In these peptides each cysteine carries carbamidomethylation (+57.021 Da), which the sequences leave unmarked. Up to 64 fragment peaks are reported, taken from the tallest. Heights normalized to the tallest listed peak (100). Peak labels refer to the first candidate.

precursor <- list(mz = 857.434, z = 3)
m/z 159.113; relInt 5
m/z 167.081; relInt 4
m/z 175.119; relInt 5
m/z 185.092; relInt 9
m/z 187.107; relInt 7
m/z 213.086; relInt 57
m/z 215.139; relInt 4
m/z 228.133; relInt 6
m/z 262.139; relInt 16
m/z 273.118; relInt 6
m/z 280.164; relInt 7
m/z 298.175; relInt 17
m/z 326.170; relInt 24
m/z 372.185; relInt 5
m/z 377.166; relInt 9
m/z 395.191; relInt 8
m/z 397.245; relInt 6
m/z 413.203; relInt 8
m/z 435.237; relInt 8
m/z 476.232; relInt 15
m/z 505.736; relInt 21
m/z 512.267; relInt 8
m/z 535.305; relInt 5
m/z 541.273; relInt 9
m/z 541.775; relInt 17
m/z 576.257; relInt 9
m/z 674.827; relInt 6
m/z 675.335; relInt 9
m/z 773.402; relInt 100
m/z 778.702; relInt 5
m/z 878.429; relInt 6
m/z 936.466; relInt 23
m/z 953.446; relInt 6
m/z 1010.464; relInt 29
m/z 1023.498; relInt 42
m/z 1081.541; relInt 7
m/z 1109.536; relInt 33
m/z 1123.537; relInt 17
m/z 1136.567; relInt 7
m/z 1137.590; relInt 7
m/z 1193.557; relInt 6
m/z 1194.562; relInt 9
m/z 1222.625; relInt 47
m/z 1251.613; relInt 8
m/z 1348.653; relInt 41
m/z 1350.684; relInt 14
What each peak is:
| m/z | ion |
|---|---|
| 262.139 | y2 |
| 377.166 | y3 |
| 476.232 | y4 |
| 773.402 | y7 |
| 936.466 | y8 |
| 1023.498 | y9 |
| 1136.567 | y10 |
| 1251.613 | y11 |
| 1348.653 | y12 |
| 674.827 | y12^2 |
| 187.107 | b2 |
| 372.185 | b4 |
| 413.203 | b8^2 |
| 953.446 | b9 |
| 1010.464 | b10 |
| 505.736 | b10^2 |
| 1109.536 | b11 |
| 1222.625 | b12 |
| 159.113 | a2 |
| 1081.541 | a11 |
| 167.081 | int. PS-H2O |
| 185.092 | int. PS |
| 213.086 | int. PD |
| 273.118 | int. SGQ |
| 280.164 | int. PSI-H2O |
| 298.175 | int. PSI |
| 326.170 | int. IPD |
| 397.245 | int. PSIV |
| 675.335 | y12^2+i |
Candidates:
  VSGQSTQHQGVIPDISYPSIVDDK [strong, 90%]
Formula: C111H176N30O40
Calculated monoisotopic mass: 2569.2660 Da
From protein: Periplasmic tail-specific protease (prc, Q9HYY3)
Position in protein: 528-551
Protein's organism: Pseudomonas aeruginosa

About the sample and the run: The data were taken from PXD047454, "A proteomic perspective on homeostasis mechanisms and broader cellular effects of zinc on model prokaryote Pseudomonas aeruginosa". Sample from Pseudomonas aeruginosa PAO1. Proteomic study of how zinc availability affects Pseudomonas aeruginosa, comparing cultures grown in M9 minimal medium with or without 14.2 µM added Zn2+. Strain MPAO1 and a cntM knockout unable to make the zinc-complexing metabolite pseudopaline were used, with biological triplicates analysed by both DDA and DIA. Recorded for this sample: material: cells; medium: M9 minimal medium; time: 16 h (mid-log phase). Proteins were digested with trypsin. MS instrument: Q Exactive.